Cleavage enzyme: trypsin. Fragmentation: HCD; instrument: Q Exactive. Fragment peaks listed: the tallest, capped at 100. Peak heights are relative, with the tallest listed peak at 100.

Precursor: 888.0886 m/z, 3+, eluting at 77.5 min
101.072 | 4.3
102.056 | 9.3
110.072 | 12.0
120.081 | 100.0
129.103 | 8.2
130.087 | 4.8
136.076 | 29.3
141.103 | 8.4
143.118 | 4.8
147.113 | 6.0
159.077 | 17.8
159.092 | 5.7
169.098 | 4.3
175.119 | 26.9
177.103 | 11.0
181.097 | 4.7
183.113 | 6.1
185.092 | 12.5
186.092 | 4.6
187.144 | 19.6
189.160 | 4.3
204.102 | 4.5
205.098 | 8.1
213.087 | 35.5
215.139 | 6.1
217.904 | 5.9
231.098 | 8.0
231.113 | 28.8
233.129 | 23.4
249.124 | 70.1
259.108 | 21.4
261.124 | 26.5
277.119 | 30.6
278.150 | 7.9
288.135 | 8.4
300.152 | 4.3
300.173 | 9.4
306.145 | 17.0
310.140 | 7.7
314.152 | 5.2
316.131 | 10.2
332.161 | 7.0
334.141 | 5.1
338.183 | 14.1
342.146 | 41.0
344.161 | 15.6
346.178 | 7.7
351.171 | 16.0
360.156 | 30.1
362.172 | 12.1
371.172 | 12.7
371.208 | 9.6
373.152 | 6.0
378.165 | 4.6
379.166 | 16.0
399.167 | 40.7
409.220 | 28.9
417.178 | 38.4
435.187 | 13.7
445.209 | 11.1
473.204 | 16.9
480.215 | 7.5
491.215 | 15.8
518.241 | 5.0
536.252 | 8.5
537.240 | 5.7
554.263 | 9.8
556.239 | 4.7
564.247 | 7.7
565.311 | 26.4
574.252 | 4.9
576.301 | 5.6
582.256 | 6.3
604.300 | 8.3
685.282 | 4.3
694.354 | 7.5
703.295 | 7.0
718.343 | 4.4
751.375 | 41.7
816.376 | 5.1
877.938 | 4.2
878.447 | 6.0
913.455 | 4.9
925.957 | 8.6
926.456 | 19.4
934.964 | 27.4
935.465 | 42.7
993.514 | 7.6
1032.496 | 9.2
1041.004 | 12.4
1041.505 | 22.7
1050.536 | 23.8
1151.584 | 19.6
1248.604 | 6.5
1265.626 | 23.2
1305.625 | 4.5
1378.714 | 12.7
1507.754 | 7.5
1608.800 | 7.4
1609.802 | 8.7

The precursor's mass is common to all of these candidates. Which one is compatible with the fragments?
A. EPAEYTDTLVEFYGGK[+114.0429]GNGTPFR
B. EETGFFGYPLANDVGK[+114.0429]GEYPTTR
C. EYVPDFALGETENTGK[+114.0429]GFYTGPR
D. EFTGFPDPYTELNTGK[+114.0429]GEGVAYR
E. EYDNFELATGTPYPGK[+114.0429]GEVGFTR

D, that is, EFTGFPDPYTELNTGK[+114.0429]GEGVAYR. A count of matched b and y ions gives 3 for A, 1 for B, 2 for C, 20 for D and 1 for E.

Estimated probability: 99%
Fragment matches: 175.12: y(1), 338.18: y(2), 409.22: y(3), 565.31: y(5), 694.35: y(6), 751.38: y(7), 993.51: y(8), 1050.54: y(9), 1151.58: y(10), 576.30: y(10)^2, 1265.63: y(11), 1378.71: y(12), 1507.75: y(13), 1608.80: y(14), 934.96: y(16)^2, 1041.00: y(18)^2, 277.12: b(2), 378.17: b(3), 435.19: b(4), 582.26: b(5), 1248.60: y(11)-NH3, 925.96: y(16)-H2O^2, 926.46: y(16)-NH3^2, 1032.50: y(18)-NH3^2, 259.11: b(2)-H2O, 360.16: b(3)-H2O, 417.18: b(4)-H2O, 564.25: b(5)-H2O, 102.06: a(1), 249.12: a(2), 554.26: a(5), 159.08: int TG, 177.10: int GF-CO, 185.09: int PD-CO, 205.10: int GF, 213.09: int PD, 231.10: int TE, 233.13: int PY-CO, 261.12: int PY, 288.14: int FTG-H2O, 306.15: int FTG, 310.14: int PDP, 344.16: int PYT-H2O, 362.17: int PYT, 473.20: int PDPY, 491.22: int PYTE, 574.25: int PDPYT, 604.30: int PYTEL, 703.30: int PDPYTE, 718.34: int PYTELN, 120.08: immonium F, 136.08: immonium Y, 935.47: y(16)^2+i, 1041.51: y(18)^2+i, 1609.80: y(14)+i